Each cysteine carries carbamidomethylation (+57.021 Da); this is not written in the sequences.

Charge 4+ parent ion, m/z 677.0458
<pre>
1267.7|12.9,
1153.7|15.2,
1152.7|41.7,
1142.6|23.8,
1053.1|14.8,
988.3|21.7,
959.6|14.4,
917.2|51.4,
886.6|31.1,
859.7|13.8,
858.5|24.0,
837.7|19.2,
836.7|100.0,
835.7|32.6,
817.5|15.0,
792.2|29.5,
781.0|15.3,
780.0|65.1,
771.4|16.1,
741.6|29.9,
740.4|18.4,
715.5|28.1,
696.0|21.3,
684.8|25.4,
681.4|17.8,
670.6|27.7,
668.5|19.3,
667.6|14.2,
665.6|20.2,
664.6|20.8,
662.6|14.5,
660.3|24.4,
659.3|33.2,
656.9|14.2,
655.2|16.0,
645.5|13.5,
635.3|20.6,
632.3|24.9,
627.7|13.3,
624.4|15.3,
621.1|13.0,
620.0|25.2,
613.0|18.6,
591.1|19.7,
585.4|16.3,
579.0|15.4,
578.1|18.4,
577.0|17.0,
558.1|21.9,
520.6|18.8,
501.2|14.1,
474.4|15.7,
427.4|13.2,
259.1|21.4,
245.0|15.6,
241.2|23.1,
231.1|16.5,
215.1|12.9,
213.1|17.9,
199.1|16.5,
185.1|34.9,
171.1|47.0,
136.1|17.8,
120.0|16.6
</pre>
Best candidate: EEVDEEGFVIEDGHYVSGSEHEGR, fairly high, 90%
PTMs: none
Formula: C114H165N31O46
Theoretical neutral mass: 2704.1525 Da
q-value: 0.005
Taxon: Toxoplasma gondii
Observed mass: 2704.154 Da
Annotated peaks: 120.0: imm. F, 136.1: imm. Y, 215.1: y2-NH3, 231.1: a2, 241.2: b2-H2O, 259.1: b2, 558.1: y15+++, 591.1: y16+++, 659.3: y18+++, 715.5: y13++, 771.4: y7, 780.0: y14++, 836.7: y15++, 858.5: y8, 917.2: b8-H2O, 959.6: y17++, 988.3: y18++

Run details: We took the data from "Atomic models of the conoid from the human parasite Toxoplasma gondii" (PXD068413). The biological material was derived from Toxoplasma gondii. The enzyme used for digestion was trypsin. Note that the instrument was Orbitrap Eclipse. MS2 resolution: low (0.5 m/z tolerance).